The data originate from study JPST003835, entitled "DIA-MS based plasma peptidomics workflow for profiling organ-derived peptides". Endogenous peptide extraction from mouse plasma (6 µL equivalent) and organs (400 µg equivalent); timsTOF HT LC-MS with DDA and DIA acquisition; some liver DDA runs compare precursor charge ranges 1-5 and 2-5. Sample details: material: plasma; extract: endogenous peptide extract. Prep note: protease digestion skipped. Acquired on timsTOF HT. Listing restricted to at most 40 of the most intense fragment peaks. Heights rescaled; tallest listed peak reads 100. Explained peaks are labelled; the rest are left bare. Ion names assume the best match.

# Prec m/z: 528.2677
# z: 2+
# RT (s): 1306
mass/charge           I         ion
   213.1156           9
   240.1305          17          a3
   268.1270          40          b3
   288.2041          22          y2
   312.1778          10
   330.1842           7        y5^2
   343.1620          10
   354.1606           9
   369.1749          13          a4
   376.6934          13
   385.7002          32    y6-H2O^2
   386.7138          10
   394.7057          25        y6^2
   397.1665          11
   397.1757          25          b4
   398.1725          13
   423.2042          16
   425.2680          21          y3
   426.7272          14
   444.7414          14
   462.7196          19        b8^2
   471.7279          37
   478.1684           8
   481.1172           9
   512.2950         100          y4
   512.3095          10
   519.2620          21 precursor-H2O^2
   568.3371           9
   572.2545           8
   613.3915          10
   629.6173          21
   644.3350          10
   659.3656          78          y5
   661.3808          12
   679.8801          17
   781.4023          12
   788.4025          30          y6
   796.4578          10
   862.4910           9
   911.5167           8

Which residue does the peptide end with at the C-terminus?
L/I, that is, leucine or isoleucine.

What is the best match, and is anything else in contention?
(pyro)-QGVEFSHRL
Confidence: confident
Alternative assignments: none close

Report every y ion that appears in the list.
y2, y3, y4, y5 and y6.

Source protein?
Apolipoprotein B-100 (Apob, E9Q414), residues 1861 to 1869.